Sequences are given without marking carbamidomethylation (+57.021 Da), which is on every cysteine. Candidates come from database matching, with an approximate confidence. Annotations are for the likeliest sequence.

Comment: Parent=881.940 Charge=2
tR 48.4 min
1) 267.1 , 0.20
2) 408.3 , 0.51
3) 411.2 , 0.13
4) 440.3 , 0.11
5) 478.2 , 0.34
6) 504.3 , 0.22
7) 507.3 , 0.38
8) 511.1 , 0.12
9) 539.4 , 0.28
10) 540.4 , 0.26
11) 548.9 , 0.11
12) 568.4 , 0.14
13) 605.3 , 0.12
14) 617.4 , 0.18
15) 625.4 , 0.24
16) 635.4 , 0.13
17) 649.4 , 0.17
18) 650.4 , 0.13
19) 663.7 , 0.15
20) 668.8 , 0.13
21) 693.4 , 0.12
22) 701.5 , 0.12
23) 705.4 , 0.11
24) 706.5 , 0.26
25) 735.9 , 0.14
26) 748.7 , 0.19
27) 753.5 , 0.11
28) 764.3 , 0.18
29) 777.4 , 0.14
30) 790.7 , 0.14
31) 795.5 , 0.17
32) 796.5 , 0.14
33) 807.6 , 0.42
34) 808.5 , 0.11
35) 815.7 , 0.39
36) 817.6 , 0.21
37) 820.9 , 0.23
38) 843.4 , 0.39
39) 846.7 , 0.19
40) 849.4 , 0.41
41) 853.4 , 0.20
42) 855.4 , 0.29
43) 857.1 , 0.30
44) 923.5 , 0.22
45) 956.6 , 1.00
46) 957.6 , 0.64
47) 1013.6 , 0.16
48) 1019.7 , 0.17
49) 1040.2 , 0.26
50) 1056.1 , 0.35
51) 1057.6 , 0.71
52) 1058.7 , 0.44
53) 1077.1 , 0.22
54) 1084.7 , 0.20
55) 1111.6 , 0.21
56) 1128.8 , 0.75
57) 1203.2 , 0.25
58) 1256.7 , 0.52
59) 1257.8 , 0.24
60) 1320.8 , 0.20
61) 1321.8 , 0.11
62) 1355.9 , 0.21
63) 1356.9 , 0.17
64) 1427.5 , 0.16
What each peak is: none made
Top hit: no peptide assigned
Precursor neutral mass: 1761.865 Da

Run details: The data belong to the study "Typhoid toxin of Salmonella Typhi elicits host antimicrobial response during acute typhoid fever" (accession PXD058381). The analysed material came from Homo sapiens. Plasma proteomics of human participants challenged with wild-type toxigenic or toxin-negative Salmonella Typhi, compared with uninfected baseline samples. The study asks which host proteins are released in response to typhoid toxin during bacteraemia. Recorded for this sample: material: blood plasma, immunodepleted of 14 abundant proteins. Peptides were produced with trypsin as the protease. Recorded with CID fragmentation (instrument: LTQ Orbitrap Elite). Low-resolution MS/MS; allow 0.5 m/z on fragment masses.